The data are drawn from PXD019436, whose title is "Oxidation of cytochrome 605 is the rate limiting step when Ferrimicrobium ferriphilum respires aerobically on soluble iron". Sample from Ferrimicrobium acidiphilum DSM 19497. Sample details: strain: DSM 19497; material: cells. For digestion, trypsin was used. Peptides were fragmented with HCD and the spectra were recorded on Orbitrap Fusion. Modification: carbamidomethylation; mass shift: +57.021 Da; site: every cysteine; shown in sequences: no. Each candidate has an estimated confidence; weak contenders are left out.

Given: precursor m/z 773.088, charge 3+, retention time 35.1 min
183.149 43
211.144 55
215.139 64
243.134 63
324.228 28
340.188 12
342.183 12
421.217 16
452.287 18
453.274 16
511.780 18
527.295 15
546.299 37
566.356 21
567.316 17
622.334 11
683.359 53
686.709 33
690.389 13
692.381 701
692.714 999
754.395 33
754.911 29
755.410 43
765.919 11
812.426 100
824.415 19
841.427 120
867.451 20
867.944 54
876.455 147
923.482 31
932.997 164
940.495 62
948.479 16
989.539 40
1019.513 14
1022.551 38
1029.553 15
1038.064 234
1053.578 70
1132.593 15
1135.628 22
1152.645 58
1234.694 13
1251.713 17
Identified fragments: 183.15 = internal-PL-CO | 211.14 = internal-PL | 215.14 = a2 | 243.13 = b2 | 324.23 = internal-PLL | 340.19 = b3 | 342.18 = y6++ | 421.22 = y8++ | 452.29 = internal-PLLQ | 453.27 = b4 | 527.30 = y10++ | 546.30 = y5 | 566.36 = b5 | 567.32 = internal-PLLQD | 683.36 = y6 | 690.39 = y13++ | 692.38 = y19+++ | 692.71 = y19+++ isotope | 754.40 = y7 | 754.91 = y14++ | 755.41 = y14++ isotope | 812.43 = y15++ | 841.43 = y8 | 867.45 = y16-H2O++ | 867.94 = y16-NH3++ | 876.46 = y16++ | 933.00 = y17++ | 940.50 = y9 | 989.54 = y18++ | 1029.55 = y19-NH3++ | 1038.06 = y19++ | 1053.58 = y10 | 1135.63 = y11-NH3 | 1152.65 = y11 | 1234.69 = y12-NH3 | 1251.71 = y12
Ranked matches:
#1 IEPLLQDEQVVLVSAHGNSLR (99%)
Molecular formula: C101H169N29O33; Explained intensity: 94%; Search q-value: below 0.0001; Organism: Ferrimicrobium acidiphilum; Order taken from the database: I1-E2, G17-R21